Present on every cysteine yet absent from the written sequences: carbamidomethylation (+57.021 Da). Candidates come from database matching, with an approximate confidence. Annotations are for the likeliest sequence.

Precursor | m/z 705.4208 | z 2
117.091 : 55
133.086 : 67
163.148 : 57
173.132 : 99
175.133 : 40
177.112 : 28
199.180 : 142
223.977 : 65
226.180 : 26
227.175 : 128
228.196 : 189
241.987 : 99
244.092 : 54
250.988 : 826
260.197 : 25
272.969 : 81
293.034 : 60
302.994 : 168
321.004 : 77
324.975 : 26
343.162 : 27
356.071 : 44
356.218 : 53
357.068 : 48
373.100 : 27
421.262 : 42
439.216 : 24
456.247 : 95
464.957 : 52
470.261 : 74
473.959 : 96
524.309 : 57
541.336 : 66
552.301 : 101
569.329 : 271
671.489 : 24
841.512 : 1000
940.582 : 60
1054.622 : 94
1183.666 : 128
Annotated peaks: 199.180: a2, 227.175: b2, 244.092: EN internal, 260.197: y2, 343.162: ENV internal, 356.218: b3, 421.262: y8 2+, 456.247: LENV internal, 470.261: b4, 541.336: a5, 552.301: b5-NH3, 569.329: b5, 841.512: y8, 940.582: y9, 1054.622: y10, 1183.666: y11
Suggested sequence: LLENVPNGTLVIK
Chance of being right: 90%
Modified residues: none; Monoisotopic mass: 1408.8290 Da; Share of listed intensity explained: 50%; Protein's organism: Homo sapiens; Measured neutral mass: 1408.827 Da

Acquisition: Organism: Homo sapiens. Proteolysis was carried out with trypsin. Fragmentation was carried out by HCD.